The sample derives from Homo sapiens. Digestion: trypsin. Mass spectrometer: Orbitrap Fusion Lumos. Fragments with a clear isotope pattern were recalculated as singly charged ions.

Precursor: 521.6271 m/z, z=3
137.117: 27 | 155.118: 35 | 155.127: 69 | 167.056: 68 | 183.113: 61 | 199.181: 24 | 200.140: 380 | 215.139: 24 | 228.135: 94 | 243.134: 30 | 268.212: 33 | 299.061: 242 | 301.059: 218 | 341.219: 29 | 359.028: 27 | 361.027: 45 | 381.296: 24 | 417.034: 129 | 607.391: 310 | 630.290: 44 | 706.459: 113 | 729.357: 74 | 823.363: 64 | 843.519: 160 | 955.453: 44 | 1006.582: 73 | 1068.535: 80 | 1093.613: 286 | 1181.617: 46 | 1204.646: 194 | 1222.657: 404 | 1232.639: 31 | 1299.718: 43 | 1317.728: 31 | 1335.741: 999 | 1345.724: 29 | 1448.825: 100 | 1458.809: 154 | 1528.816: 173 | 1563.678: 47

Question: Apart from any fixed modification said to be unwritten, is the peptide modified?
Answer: Yes, it carries a heavy SILAC label on K13.

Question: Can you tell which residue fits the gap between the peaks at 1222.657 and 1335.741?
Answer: The spacing comes out at 113.084. That corresponds to leucine or isoleucine (L/I), residue mass 113.084.

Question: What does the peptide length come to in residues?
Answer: 13 residues.

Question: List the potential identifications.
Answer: NLLESYHVPELIK(+8.01)
Posterior probability: 99%

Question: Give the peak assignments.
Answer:
155.127  y1+ +K(+8.01)
268.212  y2+ +I
381.296  y3+ +L
607.391  y5+ +PE
706.459  y6+ +V
843.519  y7+ +H
1006.582  y8+ +Y
1093.613  y9+ +S
1222.657  y10+ +E
1335.741  y11+ +L
1448.825  y12+ +L
228.135  b2+ +NL
341.219  b3+ +L
137.117  y1-H2O+
1204.646  y10-H2O+
1317.728  y11-H2O+
200.140  a2+
215.139  int LE-CO
243.134  int LE

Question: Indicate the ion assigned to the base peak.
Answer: m/z 1335.741: y11+, the last 11 residues (LESYHVPELIK), charge 1+.